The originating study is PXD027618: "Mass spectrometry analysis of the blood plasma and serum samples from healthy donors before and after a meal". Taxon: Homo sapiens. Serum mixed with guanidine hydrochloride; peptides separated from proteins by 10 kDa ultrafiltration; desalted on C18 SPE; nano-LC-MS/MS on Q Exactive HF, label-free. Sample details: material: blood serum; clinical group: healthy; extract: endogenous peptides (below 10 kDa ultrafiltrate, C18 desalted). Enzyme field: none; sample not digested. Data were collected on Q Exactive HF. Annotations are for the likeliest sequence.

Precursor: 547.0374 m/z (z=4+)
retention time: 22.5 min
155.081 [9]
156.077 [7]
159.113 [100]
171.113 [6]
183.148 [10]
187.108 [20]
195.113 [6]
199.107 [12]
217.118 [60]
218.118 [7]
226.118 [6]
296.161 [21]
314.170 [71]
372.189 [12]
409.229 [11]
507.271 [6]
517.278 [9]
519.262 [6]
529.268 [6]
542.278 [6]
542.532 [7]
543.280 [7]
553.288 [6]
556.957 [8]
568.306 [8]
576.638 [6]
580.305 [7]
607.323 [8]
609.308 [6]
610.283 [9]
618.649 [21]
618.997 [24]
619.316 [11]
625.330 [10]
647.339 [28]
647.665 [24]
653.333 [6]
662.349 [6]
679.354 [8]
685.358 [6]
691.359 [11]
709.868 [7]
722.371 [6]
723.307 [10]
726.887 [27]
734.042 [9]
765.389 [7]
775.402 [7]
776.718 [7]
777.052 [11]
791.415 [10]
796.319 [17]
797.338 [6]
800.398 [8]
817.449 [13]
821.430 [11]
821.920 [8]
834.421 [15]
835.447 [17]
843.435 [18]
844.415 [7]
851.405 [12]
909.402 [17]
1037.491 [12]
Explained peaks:
155.081 int GP
159.113 a2
171.113 int LG
187.108 b2
195.113 int PP
199.107 y2-H2O
217.118 y2
296.161 y3-H2O
314.170 y3
517.278 y11-H2O++
542.532 precursor-H2O++++
568.306 int PKSGPT
796.319 b7
800.398 b15-NH3++
909.402 b8
1037.491 b9
Likeliest peptide: SVNQDHDLKPLGPKSGPTPPT (probable)
Theoretical neutral mass: 2184.1175 Da
Error: +1.4 ppm
Share of listed intensity explained: 44%
From protein: FYN-binding protein 1 (FYB1, O15117)